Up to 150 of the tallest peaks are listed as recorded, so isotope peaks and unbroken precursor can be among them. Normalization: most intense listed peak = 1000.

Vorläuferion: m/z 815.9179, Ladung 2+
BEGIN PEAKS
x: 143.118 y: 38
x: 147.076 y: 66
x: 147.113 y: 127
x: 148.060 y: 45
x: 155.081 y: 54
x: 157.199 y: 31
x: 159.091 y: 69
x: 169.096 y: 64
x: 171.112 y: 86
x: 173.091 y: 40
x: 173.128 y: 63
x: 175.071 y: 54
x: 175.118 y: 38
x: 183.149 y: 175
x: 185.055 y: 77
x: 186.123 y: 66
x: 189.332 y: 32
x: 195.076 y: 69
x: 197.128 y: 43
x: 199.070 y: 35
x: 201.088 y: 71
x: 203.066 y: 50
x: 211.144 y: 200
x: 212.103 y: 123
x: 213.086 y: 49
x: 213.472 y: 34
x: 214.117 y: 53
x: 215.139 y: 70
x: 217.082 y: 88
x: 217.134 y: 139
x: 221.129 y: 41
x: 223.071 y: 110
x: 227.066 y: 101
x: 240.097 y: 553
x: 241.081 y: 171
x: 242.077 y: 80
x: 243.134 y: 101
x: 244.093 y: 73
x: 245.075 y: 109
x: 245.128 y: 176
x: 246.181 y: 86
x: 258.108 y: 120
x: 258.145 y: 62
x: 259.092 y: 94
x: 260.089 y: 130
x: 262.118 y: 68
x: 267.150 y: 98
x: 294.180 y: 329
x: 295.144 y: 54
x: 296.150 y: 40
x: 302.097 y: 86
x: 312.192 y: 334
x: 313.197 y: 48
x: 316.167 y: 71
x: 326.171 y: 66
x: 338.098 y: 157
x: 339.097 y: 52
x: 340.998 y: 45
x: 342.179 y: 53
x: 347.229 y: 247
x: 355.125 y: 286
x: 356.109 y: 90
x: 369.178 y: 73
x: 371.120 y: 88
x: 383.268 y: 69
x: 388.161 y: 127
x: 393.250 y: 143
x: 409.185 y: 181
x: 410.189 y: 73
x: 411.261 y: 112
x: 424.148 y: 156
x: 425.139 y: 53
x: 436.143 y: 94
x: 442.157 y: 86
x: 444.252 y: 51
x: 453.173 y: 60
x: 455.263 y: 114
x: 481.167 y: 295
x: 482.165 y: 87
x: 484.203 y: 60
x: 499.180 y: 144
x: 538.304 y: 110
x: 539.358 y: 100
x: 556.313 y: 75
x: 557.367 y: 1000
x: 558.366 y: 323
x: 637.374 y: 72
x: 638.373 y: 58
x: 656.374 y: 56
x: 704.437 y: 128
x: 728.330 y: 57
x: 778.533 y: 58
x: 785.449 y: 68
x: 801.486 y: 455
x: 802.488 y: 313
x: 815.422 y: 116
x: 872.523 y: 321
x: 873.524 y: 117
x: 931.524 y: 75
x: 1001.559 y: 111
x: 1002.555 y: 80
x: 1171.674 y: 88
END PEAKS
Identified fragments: 147.113 -> y1 +K, 246.181 -> y2 +V, 347.229 -> y3 +T, 557.367 -> y5 +PL, 704.437 -> y6 +F, 801.486 -> y7 +P, 872.523 -> y8 +A, 1001.559 -> y9 +E, 1171.674 -> y11 +GL, 258.108 -> b2 +EQ, 539.358 -> y5-H2O, 240.097 -> b2-H2O, 241.081 -> b2-NH3, 355.125 -> b3-H2O, 356.109 -> b3-NH3, 442.157 -> b4-H2O, 499.180 -> b5-H2O, 242.077 -> int DSG-H2O, 258.145 -> int SGL, 260.089 -> int DSG, 294.180 -> int PLT-H2O, 312.192 -> int PLT, 316.167 -> int APF, 342.179 -> int PFP, 411.261 -> int PLTV, 455.263 -> int PFPL, 556.313 -> int PFPLT, 313.197 -> int PLT iso1, 558.366 -> y5 iso1, 802.488 -> y7 iso1, 873.524 -> y8 iso1, 1002.555 -> y9 iso1
Sequences that fit: {"EQDSGLEAPFPLTVK": 0.99}
Elemental formula: C73H115N17O25 | Monoisotopic mass: 1629.8250 Da | Intensity explained: 52% | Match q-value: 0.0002 | Species: Madurella mycetomatis | Observed mass: 1629.821 Da | Residues whose order the peaks leave open: E1-Q2, D3-S4, G5-L6, P11-L12

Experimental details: The sample was taken from Madurella mycetomatis. Sample conditions: strain: MM55; material: mycelia; treatment: iron limitation; time: 7 days; medium: iron-deplete yeast nitrogen base with glucose and glutamine, pH 6.5; extract: SDS lysate, FASP tryptic digest. Proteins were digested with trypsin. Peptides were fragmented with HCD and the spectra were recorded on Q Exactive.